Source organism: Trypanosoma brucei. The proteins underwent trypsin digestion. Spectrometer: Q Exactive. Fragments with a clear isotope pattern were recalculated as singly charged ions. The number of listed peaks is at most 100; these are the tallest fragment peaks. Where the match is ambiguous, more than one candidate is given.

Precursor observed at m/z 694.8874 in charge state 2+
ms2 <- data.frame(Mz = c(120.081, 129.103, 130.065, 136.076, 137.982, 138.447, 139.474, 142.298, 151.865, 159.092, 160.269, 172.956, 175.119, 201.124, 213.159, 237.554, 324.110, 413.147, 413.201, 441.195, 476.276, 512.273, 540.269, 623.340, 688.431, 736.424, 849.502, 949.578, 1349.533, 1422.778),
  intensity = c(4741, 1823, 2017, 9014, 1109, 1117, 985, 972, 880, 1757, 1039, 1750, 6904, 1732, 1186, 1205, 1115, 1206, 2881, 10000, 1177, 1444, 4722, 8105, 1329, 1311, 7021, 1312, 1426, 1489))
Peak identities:
  120.081 immonium F
  129.103 y1-H2O
  213.159 int(LV)
  413.201 a4
  441.195 b4
  476.276 y4
  512.273 a5
  540.269 b5
  623.340 y5
  736.424 y6
  849.502 y7
Peptide call: [Gln->pyro-Glu]-QTDLVLIFVETK
ID confidence: high, 90%
PTMs: cyclisation to pyroglutamate on the N-terminus; Protein match: Probable eukaryotic initiation factor 4A (Tb09.211.3510, Q38DF6); Residues: 537-548; Precursor neutral mass: 1387.760 Da; Residues the ladder does not order: Q1-L4, V9-K12